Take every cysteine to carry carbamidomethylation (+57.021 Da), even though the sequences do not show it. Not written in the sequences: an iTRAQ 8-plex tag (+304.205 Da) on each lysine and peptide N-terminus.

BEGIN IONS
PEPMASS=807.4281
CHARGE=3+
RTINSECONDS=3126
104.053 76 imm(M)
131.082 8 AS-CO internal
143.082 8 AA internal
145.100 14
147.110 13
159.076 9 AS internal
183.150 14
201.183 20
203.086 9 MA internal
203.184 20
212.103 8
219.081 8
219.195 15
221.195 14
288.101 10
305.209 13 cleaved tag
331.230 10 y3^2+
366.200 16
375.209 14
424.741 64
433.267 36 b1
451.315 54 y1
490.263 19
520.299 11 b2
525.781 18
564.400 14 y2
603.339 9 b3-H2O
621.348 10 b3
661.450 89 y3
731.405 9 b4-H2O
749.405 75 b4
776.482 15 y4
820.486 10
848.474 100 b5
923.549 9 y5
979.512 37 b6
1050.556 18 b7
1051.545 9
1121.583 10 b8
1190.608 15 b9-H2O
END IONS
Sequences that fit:
1. QSTQVMAASMSAFDPLK, probability 99%
Mods: only the fixed ones
Error: -3.1 ppm
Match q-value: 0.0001
From protein: Trafficking from ER to golgi regulator (TFG, A0A452E1E7)
Location: 157-173
Measured neutral mass: 2419.262 Da
Order not fixed by the main ion series: S9-A12

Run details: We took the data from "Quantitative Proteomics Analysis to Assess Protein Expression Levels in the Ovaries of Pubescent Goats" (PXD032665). Biological source: Capra hircus. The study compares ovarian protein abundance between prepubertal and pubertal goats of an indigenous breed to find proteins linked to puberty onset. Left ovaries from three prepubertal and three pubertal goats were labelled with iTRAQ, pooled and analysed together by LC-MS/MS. Digest: trypsin. Analysis was carried out on Q Exactive HF.